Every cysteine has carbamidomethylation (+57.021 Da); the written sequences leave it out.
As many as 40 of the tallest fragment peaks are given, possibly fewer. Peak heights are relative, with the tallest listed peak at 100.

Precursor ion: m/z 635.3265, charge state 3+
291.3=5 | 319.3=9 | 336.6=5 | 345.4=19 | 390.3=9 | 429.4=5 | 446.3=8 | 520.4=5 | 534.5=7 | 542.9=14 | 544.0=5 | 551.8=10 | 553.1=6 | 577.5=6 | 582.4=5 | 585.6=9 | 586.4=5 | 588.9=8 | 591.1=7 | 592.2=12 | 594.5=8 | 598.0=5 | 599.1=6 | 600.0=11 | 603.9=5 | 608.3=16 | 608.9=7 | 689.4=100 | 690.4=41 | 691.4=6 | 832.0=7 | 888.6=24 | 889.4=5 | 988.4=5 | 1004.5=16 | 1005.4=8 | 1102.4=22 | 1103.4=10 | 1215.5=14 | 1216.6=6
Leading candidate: KNWQTTNDNIPYGKPK (90%)
Elemental formula: C85H130N24O26
Error: -0.6 ppm
Explained intensity: 61%
Backbone bonds with an ion: 5 of 15
Protein: Interference hedgehog (ihog, Q9VM64)
Protein's organism: Drosophila melanogaster
Residues the ladder does not order: N2-D8, Y12-K16
Marked peaks: y6 (689.4), y6 isotope (690.4), y15++ (888.6), b9 (1102.4), y6++ (345.4), b10++ (608.3), b10 (1215.5), b9-H2O++ (542.9), y5 (592.2), b9 isotope (1103.4), b9++ (551.8), b10 isotope (1216.6), b8 (988.4)

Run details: Sample source (organism): Drosophila melanogaster. The sample: material: whole larvae; genotype: act-Gal4, Gal80ts > UAS-Ihog-RFP; treatment: RFP-Trap pull-down of Ihog-RFP; time: 18 h transgene expression; extract: RFP-Trap immunoprecipitate. enzyme=trypsin. MS/MS on LTQ Orbitrap Velos, fragmentation by CID. Low-resolution MS/MS; allow 0.5 m/z on fragment masses.